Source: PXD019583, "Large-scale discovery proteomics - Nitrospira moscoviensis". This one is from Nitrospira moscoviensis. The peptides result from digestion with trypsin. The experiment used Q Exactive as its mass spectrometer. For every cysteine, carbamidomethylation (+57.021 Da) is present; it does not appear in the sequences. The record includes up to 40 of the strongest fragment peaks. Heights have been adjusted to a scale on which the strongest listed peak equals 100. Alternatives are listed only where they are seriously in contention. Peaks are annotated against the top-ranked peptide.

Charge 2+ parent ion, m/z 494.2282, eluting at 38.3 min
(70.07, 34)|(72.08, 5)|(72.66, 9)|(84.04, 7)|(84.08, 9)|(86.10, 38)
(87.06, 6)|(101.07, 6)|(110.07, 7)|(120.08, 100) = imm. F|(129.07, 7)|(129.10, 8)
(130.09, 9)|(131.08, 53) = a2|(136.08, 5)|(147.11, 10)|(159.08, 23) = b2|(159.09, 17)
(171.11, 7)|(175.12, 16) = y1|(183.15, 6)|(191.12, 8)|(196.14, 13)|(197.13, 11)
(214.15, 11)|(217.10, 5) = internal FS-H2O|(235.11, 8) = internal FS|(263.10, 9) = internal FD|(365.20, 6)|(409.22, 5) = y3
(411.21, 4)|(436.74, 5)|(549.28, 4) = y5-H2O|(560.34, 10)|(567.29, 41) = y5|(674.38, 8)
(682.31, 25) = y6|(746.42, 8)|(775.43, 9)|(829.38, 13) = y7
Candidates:
  SAFDGTFSR - 99%
Formula: C43H62N12O15
Theoretical neutral mass: 986.4458 Da
Matched intensity: 52%
Backbone bonds with an ion: 5 of 8
Species: Nitrospira moscoviensis
Order not shown by the fragments: S1-A2, G5-T6, F7-S8